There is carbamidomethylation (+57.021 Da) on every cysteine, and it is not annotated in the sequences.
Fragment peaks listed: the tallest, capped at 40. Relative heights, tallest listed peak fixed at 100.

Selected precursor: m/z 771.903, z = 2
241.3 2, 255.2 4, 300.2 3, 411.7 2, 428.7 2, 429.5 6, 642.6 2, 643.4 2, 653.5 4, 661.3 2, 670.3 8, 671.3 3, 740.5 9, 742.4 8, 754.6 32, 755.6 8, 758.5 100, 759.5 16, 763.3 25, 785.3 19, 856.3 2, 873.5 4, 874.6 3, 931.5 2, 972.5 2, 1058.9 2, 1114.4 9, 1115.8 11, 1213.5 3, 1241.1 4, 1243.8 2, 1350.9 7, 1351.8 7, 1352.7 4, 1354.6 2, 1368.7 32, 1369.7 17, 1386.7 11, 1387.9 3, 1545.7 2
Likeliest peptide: RE[Methyl]EAAVDAQQQKR (prob. 80%); alternatively REE[Methyl]AAVDAQQQKR (prob. 5%); alternatively none of these (prob. 15%)
Too few site-determining ions to place the modification firmly.
Protein: Plectin (PLEC, Q15149); Protein positions: 1541-1553; Measured neutral mass: 1541.791 Da
Peak annotations, taking the likeliest candidate: b(2) (300.2) | b(6)-NH3 (653.5) | b(6) (670.3) | b(6) 13C (671.3) | y(6)-H2O (740.5) | y(6) (758.5) | y(6) 13C (759.5) | b(7) (785.3) | y(7) (873.5) | y(8) (972.5) | y(10) (1114.4) | y(11) (1243.8) | b(12)-H2O (1350.9) | b(12)-NH3 (1351.8) | b(12)-NH3 13C (1352.7) | b(12) (1368.7) | b(12) 13C (1369.7) | y(12) (1386.7) | y(12) 13C (1387.9)

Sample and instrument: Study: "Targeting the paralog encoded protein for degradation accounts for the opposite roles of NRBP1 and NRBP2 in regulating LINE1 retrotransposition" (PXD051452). The material is from Homo sapiens. Sample conditions: strain: MCF-7; material: cells; extract: immunoprecipitate, in-gel trypsin digest. The protease here was trypsin. Fragments were measured at unit resolution, so match them within 0.5 m/z.